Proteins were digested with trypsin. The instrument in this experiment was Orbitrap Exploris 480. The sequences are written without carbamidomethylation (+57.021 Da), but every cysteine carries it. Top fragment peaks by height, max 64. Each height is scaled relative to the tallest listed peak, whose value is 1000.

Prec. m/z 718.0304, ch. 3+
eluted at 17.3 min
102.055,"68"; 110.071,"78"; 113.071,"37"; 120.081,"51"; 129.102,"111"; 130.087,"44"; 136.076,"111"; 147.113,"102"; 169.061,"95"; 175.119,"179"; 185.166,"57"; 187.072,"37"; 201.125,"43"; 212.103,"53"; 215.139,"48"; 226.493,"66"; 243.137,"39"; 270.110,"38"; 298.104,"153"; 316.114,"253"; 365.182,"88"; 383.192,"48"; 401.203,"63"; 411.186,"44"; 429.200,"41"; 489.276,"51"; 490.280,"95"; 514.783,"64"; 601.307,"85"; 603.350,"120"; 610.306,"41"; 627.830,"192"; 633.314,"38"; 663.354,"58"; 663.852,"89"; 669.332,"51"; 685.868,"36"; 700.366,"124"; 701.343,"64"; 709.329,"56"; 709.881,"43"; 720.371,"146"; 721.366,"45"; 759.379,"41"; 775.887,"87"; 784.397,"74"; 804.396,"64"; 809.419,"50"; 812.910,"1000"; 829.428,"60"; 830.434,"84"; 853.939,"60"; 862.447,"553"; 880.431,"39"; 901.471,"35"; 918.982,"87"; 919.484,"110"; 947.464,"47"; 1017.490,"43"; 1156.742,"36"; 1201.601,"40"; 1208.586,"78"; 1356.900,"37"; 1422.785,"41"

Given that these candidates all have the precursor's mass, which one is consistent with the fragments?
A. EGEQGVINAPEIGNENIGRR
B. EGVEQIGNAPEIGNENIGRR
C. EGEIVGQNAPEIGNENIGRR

Final answer: C, EGEIVGQNAPEIGNENIGRR.

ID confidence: 99%
Identified fragments: a1 = 102.055 | b2-H2O = 169.061 | y1 = 175.119 | b2 = 187.072 | b3-H2O = 298.104 | b3 = 316.114 | a4 = 401.203 | b4-H2O = 411.186 | b4 = 429.200 | y9++ = 514.783 | y11++ = 627.830 | y12++ = 663.354 | y12++ 13C = 663.852 | y13++ = 720.371 | y14-NH3++ = 775.887 | y14++ = 784.397 | y15-NH3++ = 804.396 | y15++ = 812.910 | y16-NH3++ = 853.939 | y16++ = 862.447 | b9-H2O = 880.431 | y17++ = 918.982 | y17++ 13C = 919.484